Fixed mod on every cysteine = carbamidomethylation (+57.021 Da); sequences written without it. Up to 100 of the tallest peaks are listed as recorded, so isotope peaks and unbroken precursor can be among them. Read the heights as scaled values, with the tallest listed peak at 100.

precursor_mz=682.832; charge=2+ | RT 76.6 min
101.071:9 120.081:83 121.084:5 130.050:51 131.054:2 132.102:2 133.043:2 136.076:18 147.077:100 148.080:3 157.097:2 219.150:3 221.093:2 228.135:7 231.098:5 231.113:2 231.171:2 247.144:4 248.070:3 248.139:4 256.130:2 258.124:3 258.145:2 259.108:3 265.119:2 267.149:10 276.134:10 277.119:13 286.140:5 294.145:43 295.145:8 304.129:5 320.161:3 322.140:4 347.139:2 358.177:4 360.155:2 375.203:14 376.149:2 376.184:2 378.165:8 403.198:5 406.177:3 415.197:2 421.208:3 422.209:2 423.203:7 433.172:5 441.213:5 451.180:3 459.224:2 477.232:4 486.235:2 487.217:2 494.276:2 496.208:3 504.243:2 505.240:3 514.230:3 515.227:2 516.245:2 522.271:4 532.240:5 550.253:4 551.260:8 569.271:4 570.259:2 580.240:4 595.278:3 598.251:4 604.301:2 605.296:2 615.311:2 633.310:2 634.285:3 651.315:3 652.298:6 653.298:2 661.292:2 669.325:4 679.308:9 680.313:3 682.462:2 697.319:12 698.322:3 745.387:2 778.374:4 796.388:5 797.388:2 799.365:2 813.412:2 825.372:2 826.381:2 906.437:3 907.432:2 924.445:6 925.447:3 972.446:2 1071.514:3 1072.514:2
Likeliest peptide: VGYTEFVQFFQ
Estimated confidence: high
Other contenders: none in contention
Modified residues: none; Formula: C67H89N13O18; Theoretical neutral mass: 1363.6449 Da; Bond coverage: 9 of 10; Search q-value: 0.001; Precursor neutral mass: 1363.649 Da
Annotated peaks:
- imm(Q), 101.07
- imm(F), 120.08
- imm(F) M+1, 121.08
- y1-NH3, 130.05
- y1-NH3 M+1, 131.05
- imm(Y), 136.08
- y1, 147.08
- y1 M+1, 148.08
- b2, 157.10
- int(FV-CO), 219.15
- int(GY), 221.09
- int(VQ), 228.14
- int(TE), 231.10
- int(FV), 247.14
- int(YT), 265.12
- int(FF-CO), 267.15
- y2-H2O, 276.13
- y2-NH3, 277.12
- y2, 294.15
- int(FF), 295.15
- int(GYT-H2O), 304.13
- b3, 320.16
- int(GYT), 322.14
- int(EFV-H2O), 358.18
- int(TEF-H2O), 360.16
- int(FVQ), 375.20
- int(EFV), 376.18
- int(TEF), 378.17
- b4-H2O, 403.20
- b4, 421.21
- y3-H2O, 423.20
- y3, 441.21
- int(GYTE), 451.18
- int(TEFV), 477.23
- int(EFVQ), 504.24
- int(FVQF), 522.27
- b5-H2O, 532.24
- b5, 550.25
- y4-H2O, 551.26
- y4, 569.27
- y5-NH3, 651.32
- a6, 669.33
- b6-H2O, 679.31
- b6-H2O M+1, 680.31
- b6, 697.32
- b6 M+1, 698.32
- b7-H2O, 778.37
- b7, 796.39
- b7 M+1, 797.39
- b8-H2O, 906.44
- b8-H2O M+1, 907.43
- b8, 924.45
- b8 M+1, 925.45
- b9, 1071.51
- b9 M+1, 1072.51

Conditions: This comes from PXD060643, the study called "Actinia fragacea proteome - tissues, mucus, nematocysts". The sample was obtained from Actinia fragacea. Experimental condition: extract: SDT buffer protein extract, trypsin digest. Proteolytic enzyme: trypsin. MS instrument: Q Exactive HF | fragmentation: HCD.